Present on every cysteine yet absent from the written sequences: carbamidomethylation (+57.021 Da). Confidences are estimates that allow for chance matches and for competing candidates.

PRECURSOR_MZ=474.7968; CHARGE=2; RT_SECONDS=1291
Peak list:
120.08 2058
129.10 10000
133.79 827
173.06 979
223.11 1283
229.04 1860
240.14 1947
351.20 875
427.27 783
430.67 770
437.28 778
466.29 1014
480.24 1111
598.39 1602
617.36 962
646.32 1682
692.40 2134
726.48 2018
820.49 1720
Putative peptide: KKLVEKFG (confident)
Modifications: none; Elemental formula: C45H77N11O11; Calculated monoisotopic mass: 947.5804 Da; Protein: Serine/threonine-protein phosphatase 2A 65 kDa regulatory subunit A alpha isoform (PPP2R1A, P30153); Position in protein: 467-474; Protein's organism: Homo sapiens; Neutral mass: 947.579 Da; Residues the ladder does not order: L3-V4
Assigned peaks: 120.08 = F immonium, 223.11 = y2, 351.20 = y3, 437.28 = b7^2, 466.29 = parent-NH3^2, 480.24 = y4, 598.39 = b5, 692.40 = y6, 726.48 = b6, 820.49 = y7

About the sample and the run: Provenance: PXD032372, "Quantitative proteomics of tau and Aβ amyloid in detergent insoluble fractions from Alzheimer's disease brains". Sampled organism(s): Homo sapiens. Cleavage enzyme: Lys-N. The fragmentation method was HCD, and the measurements were made on Orbitrap Eclipse.